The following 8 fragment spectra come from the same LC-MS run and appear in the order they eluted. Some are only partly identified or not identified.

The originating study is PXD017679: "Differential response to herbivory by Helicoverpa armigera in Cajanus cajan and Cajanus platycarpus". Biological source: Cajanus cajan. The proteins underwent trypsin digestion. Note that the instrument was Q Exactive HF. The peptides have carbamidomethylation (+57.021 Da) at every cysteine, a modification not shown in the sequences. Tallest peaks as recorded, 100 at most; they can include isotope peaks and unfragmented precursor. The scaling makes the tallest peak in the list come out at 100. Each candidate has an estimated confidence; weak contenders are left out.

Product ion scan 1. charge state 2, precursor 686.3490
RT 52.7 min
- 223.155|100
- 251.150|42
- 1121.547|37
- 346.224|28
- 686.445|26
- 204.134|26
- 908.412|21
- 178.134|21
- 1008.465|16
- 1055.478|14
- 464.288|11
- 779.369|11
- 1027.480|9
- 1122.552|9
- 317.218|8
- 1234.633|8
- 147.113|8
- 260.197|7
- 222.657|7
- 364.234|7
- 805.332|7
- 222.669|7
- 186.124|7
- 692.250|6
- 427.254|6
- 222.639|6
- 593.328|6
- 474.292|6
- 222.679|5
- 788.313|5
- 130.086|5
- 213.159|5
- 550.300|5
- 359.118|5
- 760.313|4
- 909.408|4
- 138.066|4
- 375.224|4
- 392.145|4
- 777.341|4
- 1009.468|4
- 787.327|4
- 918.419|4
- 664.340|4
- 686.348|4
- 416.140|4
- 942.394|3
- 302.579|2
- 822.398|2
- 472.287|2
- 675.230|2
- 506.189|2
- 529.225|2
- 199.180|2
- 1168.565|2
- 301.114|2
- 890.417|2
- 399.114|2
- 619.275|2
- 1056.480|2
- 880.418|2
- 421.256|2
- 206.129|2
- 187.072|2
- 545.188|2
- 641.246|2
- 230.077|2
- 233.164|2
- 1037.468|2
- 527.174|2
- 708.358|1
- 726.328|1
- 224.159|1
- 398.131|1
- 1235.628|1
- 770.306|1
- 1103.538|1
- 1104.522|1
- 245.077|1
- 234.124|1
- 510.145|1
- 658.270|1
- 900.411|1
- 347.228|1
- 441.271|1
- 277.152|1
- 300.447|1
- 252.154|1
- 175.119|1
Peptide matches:
1. HIIGENDEFIGK, probability 99%
Fragment matches: y1 147.113, y2 204.134, y3 317.218, y4 464.288, y5 593.328, y6 708.358, y7 822.398, y9 1008.465, y10 1121.547, y11 1234.633, b2 251.150, b3 364.234, b4 421.256, b5 550.300, b6 664.340, b7 779.369, b8 908.412, b9 1055.478, b10 1168.565, y1-NH3 130.086, y2-H2O 186.124, y10-H2O 1103.538, y10-NH3 1104.522, b3-H2O 346.224, b9-H2O 1037.468, a2 223.155, a8 880.418, a9 1027.480, p++ 686.348, int. GE 187.072, int. ND 230.077, int. DE 245.077, int. GEN 301.114, int. END 359.118, int. DEF 392.145, int. GEND 416.140, int. NDEF 506.189, a2 isotope 224.159, b2 isotope 252.154, b3-H2O isotope 347.228, b8 isotope 909.408, y9 isotope 1009.468, b9 isotope 1056.480, y10 isotope 1122.552, y11 isotope 1235.628

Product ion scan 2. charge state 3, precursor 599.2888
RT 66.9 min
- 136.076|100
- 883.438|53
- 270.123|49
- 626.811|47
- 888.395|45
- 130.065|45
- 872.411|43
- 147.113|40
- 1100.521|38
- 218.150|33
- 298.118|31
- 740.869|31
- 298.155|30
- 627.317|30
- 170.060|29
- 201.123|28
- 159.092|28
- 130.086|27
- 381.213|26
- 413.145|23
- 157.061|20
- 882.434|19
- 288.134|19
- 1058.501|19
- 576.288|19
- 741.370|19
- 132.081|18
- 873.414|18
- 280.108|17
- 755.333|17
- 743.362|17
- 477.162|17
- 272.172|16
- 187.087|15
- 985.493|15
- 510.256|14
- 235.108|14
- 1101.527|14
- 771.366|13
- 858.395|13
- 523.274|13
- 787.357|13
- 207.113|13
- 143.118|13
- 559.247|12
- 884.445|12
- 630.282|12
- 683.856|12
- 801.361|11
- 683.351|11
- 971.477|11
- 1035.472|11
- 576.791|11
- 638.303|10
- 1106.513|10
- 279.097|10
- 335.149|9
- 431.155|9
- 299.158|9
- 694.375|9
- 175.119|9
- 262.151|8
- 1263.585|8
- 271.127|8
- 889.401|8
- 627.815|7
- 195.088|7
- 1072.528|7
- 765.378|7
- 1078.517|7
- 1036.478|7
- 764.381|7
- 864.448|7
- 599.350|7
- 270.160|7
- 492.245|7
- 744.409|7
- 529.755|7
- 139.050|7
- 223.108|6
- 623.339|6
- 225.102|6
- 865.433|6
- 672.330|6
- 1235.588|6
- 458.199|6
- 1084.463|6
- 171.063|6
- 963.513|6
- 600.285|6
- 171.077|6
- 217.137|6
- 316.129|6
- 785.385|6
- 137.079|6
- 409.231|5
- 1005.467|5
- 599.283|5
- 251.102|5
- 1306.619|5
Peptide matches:
1. EWDITGREDAIEYAK, probability 99%
Fragment matches: y1 147.113, y2 218.150, y3 381.213, y4 510.256, y5 623.339, y6 694.375, y10++ 576.288, y11++ 626.811, y12++ 683.351, y13++ 740.869, b2 316.129, b3 431.155, y1-NH3 130.086, y2-NH3 201.123, y4-H2O 492.245, y11-NH3 1235.588, b2-H2O 298.118, b3-H2O 413.145, b9-H2O 1084.463, a2 288.134, int. GRED 458.199, imm(Y) 136.076, imm(W) 159.092, imm(Y) isotope 137.079, y10++ isotope 576.791, y11++ isotope 627.317, y11++ 2nd isotope 627.815, y12++ isotope 683.856, y13++ isotope 741.370
Apparently also in the isolation window: ESYDMLGISYDNHPR/3 at m/z 599.60, with y1 175.119, y2 272.172, y3 409.231, y4 523.274, y5 638.303, y6 801.361, y7 888.395, y9 1058.501

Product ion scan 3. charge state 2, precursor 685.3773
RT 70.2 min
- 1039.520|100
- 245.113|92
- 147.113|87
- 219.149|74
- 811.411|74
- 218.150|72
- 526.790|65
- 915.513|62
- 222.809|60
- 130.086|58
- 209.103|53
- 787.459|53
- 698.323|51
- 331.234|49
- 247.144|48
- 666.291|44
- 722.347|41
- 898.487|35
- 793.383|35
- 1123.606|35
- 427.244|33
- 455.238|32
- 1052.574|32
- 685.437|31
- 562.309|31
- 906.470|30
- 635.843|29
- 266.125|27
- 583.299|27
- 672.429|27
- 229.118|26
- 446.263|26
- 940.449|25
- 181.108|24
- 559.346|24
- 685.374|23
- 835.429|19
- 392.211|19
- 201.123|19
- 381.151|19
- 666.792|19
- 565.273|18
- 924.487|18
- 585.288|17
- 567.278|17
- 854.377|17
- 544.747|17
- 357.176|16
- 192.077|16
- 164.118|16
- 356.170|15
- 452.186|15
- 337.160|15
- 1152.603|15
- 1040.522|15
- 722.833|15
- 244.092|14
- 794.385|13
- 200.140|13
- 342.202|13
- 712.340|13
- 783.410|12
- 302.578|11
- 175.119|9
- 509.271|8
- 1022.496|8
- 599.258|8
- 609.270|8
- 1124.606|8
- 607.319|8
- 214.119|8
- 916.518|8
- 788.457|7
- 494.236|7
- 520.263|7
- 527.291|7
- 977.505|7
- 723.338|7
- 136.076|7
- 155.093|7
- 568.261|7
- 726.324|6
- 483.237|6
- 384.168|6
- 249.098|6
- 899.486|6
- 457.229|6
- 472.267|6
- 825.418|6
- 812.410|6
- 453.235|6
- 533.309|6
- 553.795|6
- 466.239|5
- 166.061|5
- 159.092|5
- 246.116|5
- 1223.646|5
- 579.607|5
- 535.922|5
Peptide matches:
1. VFAHQDILDLAK, probability 99%
Fragment matches: y1 147.113, y2 218.150, y3 331.234, y4 446.263, y5 559.346, y6 672.429, y7 787.459, y8 915.513, y9 1052.574, y9++ 526.790, y10 1123.606, y10++ 562.309, y11++ 635.843, b2 247.144, b4 455.238, b5 583.299, b6 698.323, b7 811.411, b8 924.487, b9 1039.520, b9++ 520.263, b10 1152.603, b11 1223.646, y1-NH3 130.086, y2-H2O 200.140, y2-NH3 201.123, y8-NH3 898.487, y10-NH3++ 553.795, b9-NH3 1022.496, a2 219.149, a4 427.244, a7 783.410, a10 1124.606, p++ 685.374, int. AH-CO 181.108, int. AH 209.103, int. DI 229.118, int. QD 244.092, int. HQ 266.125, int. AHQ 337.160, int. DIL 342.202, int. FAH 356.170, int. QDI 357.176, int. HQD 381.151, int. AHQD 452.186, int. DILD 457.229, int. HQDI 494.236, y9++ isotope 527.291, y7 isotope 788.457, b7 isotope 812.410, y8-NH3 isotope 899.486, y8 isotope 916.518, b9 isotope 1040.522

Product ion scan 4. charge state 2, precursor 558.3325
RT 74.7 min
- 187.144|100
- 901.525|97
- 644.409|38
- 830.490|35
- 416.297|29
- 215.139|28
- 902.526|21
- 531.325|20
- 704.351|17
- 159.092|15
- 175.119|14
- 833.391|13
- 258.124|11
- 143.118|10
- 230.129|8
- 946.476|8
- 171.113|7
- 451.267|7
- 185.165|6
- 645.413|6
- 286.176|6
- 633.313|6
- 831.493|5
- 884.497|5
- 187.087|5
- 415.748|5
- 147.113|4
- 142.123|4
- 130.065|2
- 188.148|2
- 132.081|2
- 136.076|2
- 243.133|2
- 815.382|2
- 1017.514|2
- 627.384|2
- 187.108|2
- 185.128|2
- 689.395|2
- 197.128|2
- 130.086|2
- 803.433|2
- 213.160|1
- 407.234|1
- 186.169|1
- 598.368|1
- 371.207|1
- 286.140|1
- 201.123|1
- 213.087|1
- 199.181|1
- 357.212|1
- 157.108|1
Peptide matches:
1. TIAWLDKLR, probability 99%
Fragment matches: y1 175.119, y3 416.297, y4 531.325, y5 644.409, y6 830.490, y6++ 415.748, y7 901.525, y7++ 451.267, b2 215.139, b3 286.176, y1-H2O 157.108, y5-NH3 627.384, y6-NH3++ 407.234, y7-NH3 884.497, b2-H2O 197.128, a2 187.144, int. IA 185.128, int. AW-CO 230.129, int. AW 258.124, int. LDK 357.212, int. IAW 371.207, imm(W) 159.092, a2 isotope 188.148, y5 isotope 645.413, y6 isotope 831.493, y7 isotope 902.526
Apparently also in the isolation window: VALEACVQAR/2 at m/z 558.80, with b2 171.113, y5 633.313, y6 704.351, y7 833.391, y8 946.476, y9 1017.514

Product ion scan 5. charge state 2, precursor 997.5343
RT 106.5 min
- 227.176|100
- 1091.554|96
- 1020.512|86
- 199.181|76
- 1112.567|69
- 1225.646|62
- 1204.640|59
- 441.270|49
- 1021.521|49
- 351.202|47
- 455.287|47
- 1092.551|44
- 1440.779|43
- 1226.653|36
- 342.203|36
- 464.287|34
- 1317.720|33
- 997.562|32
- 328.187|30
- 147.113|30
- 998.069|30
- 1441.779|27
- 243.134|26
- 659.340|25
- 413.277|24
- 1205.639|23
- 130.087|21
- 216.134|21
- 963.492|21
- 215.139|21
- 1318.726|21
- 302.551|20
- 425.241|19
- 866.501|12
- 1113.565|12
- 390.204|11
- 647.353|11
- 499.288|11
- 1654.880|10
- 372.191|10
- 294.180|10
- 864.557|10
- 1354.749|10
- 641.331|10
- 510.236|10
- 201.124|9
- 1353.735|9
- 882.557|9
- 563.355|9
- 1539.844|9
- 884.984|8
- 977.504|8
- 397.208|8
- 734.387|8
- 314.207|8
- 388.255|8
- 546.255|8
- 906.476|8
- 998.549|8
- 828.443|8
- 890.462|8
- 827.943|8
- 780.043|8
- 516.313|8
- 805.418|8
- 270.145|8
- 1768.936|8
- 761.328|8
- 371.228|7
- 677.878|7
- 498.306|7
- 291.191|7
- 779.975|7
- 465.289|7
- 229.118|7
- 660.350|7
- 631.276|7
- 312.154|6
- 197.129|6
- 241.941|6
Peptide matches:
1. ELFSSILLAGGTASMQQLK, probability 99%
Fragment matches: y1 147.113, y3 388.255, y4 516.313, y5 647.353, y6 734.387, y7 805.418, y8 906.476, y9 963.492, y10 1020.512, y11 1091.554, y12 1204.640, y13 1317.720, b2 243.134, b3 390.204, y1-NH3 130.087, y3-NH3 371.228, y4-H2O 498.306, y4-NH3 499.288, b3-H2O 372.191, b5-H2O 546.255, b6-H2O 659.340, a2 215.139, int. SIL 314.207, y10 isotope 1021.521, y11 isotope 1092.551, y12 isotope 1205.639, y13 isotope 1318.726
Apparently also in the isolation window: ILIDVSKIDMTTTVLGFK/2 at m/z 997.57, with b2 227.176, y2 294.180, y3 351.202, b4 455.287, y4 464.287, y5 563.355, y8 866.501, y10 1112.567, y11 1225.646, y13 1440.779, y14 1539.844, y15 1654.880

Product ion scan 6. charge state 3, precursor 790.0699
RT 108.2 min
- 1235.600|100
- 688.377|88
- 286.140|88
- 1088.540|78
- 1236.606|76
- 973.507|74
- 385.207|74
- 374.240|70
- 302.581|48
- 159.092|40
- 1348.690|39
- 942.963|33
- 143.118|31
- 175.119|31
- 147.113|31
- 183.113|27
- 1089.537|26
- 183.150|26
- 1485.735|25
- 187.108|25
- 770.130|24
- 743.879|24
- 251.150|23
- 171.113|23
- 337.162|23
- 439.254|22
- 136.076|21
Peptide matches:
1. VGLDVAEAQHLFDGLDWQGAVK, probability 90%
Fragment matches: y1 147.113, y4 374.240, y6 688.377, y9 973.507, y10 1088.540, y11 1235.600, y12 1348.690, y13 1485.735, y17++ 942.963, b4 385.207, int. GL-CO 143.118, int. GL 171.113, int. HL 251.150, int. GLD 286.140, int. AQH 337.162, imm(W) 159.092, y10 isotope 1089.537, y11 isotope 1236.606

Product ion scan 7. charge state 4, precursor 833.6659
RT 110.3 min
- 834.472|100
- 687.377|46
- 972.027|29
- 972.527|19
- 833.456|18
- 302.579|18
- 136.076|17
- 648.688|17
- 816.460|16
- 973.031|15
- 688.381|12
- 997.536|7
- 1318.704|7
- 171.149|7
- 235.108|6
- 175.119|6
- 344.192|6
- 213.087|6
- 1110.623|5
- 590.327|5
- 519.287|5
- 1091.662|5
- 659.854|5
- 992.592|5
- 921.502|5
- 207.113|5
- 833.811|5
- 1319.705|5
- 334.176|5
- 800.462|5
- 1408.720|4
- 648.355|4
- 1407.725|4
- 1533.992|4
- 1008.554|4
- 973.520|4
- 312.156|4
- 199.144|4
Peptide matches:
1. VVSFVSWELFEEQSDEYKESILPASVSAR, probability 60%
Fragment matches: y1 175.119, y5 519.287, y6 590.327, y7 687.377, y7++ 344.192, y8 800.462, b2 199.144, a2 171.149, int. VSF 334.176, imm(Y) 136.076, y7 isotope 688.381

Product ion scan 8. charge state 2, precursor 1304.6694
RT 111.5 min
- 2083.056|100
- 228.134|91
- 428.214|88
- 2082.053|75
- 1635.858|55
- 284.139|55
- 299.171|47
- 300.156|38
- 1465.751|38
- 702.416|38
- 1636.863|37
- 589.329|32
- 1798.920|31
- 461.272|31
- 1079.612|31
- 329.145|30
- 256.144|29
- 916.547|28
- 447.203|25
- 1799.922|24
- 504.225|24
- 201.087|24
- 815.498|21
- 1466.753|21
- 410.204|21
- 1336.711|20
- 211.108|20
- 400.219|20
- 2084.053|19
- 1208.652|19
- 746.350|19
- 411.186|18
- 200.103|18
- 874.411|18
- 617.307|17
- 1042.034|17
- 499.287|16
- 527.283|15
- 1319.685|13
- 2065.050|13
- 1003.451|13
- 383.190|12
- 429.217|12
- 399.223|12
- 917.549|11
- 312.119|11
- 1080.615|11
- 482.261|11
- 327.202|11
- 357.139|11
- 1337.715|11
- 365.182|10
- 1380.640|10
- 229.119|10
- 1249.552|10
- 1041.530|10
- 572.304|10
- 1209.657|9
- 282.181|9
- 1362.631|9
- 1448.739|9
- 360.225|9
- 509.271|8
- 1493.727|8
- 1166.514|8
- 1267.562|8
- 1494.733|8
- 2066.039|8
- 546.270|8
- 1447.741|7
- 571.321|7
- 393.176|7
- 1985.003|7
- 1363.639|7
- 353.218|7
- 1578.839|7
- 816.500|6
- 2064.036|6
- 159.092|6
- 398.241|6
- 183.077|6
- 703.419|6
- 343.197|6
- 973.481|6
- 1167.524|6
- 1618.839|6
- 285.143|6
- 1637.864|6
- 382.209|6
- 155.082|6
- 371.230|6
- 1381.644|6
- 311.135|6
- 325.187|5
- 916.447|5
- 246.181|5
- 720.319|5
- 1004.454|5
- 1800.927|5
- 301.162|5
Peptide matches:
1. VQAEVPWYGIEQEYTLLQTNVK, probability 99%
Fragment matches: y2 246.181, y3 360.225, y4 461.272, y5 589.329, y6 702.416, y7 815.498, y8 916.547, y9 1079.612, y10 1208.652, y11 1336.711, y12 1465.751, y13 1578.839, y14 1635.858, y15 1798.920, y16 1985.003, y17 2082.053, y17++ 1041.530, b2 228.134, b3 299.171, b4 428.214, b5 527.283, b8 973.481, y3-NH3 343.197, y5-H2O 571.321, y5-NH3 572.304, y11-NH3 1319.685, y12-H2O 1447.741, y12-NH3 1448.739, y14-NH3 1618.839, y17-H2O 2064.036, b2-NH3 211.108, b4-H2O 410.204, b4-NH3 411.186, b5-H2O 509.271, a4 400.219, a5 499.287, int. AE-H2O 183.077, int. QA 200.103, int. AE 201.087, int. EV 229.119, int. PW-CO 256.144, int. PW 284.139, int. AEV 300.156, int. QAE-H2O 311.135, int. QAE 329.145, int. PWY 447.203, int. PWYG 504.225, int. VPWY 546.270, int. PWYGI 617.307, int. PWYGIE 746.350, imm(W) 159.092, int. PW isotope 285.143, int. AEV isotope 301.162, b4 isotope 429.217, y6 isotope 703.419, y7 isotope 816.500, y8 isotope 917.549, y17++ isotope 1042.034, y9 isotope 1080.615, y10 isotope 1209.657, y11 isotope 1337.715, y12 isotope 1466.753, y14 isotope 1636.863, y14 2nd isotope 1637.864, y15 isotope 1799.922, y15 2nd isotope 1800.927, y17-H2O isotope 2065.050, y17-H2O 2nd isotope 2066.039, y17 isotope 2083.056, y17 2nd isotope 2084.053